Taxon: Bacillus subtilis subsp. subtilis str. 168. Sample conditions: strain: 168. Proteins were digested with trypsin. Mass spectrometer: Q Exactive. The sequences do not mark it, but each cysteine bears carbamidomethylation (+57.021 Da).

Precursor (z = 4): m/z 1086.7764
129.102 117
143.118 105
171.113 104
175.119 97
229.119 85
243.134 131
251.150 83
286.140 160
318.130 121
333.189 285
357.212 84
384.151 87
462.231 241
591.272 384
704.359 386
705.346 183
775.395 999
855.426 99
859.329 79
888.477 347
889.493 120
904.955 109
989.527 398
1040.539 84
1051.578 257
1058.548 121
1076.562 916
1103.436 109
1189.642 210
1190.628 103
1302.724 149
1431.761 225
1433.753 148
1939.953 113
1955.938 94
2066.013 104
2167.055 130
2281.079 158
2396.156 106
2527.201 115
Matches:
1) TTDVTGIIHLPEGVEM[+15.9949]VMPGDNTEM[+15.9949]NVELISTIAIEEGTR	toss-up
2) TTDVTGIIHLPEGVEM[+15.9949]VM[+15.9949]PGDNTEMNVELISTIAIEEGTR	long shot
Protein: Elongation factor Tu (tuf, P33166)
Observed mass: 4343.076 Da
Fragment matches, assuming the first: 143.118 (int GI-CO); 171.113 (int GI); 175.119 (y1); 229.119 (int VE); 243.134 (int EL); 251.150 (int IH); 286.140 (int EGV); 318.130 (b3); 333.189 (y3); 384.151 (int PGDN); 462.231 (y4); 591.272 (y5); 704.359 (y6); 775.395 (y7); 855.426 (b16++); 888.477 (y8); 904.955 (b17++); 989.527 (y9); 1051.578 (b10); 1058.548 (y10-H2O); 1076.562 (y10); 1189.642 (y11); 1302.724 (y12); 1431.761 (y13); 1433.753 (b14); 1939.953 (b18); 1955.938 (y36-NH3++)